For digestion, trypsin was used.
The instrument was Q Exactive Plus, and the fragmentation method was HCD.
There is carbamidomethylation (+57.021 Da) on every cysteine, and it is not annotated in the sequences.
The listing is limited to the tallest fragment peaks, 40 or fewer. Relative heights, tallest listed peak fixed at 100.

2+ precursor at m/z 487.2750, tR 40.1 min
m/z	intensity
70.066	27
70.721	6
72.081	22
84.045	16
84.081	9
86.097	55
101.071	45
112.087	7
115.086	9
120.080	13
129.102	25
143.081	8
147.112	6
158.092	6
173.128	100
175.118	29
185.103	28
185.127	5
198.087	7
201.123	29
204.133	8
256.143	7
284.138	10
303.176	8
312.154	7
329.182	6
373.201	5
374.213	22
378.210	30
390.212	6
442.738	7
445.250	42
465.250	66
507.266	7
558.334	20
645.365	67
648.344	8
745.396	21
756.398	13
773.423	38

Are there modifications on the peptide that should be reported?
No modification to report.

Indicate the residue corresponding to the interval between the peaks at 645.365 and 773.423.
The gap equals 128.058 and corresponds to glutamine (Q), which has a residue mass of 128.059.

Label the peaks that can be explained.
175.118 -> y1 +R | 303.176 -> y2 +Q | 374.213 -> y3 +A | 445.250 -> y4 +A | 558.334 -> y5 +L | 645.365 -> y6 +S | 773.423 -> y7 +Q | 201.123 -> b2 +SL | 329.182 -> b3 +Q | 158.092 -> y1-NH3 | 756.398 -> y7-NH3 | 378.210 -> y7-H2O 2+ | 312.154 -> b3-NH3 | 173.128 -> a2 | 115.086 -> AA-CO internal | 143.081 -> AA internal | 185.127 -> LA internal | 84.045 -> imm. Q-NH3 | 86.097 -> imm. L/I | 101.071 -> imm. Q | 112.087 -> imm. R-NH3

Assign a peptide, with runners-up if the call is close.
SLQSLAAQR
Conf.: 99%

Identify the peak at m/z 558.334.
The peak at m/z 558.334 is assigned to y5, which represents the last 5 residues (LAAQR), charge 1+.

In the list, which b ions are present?
b2 and b3.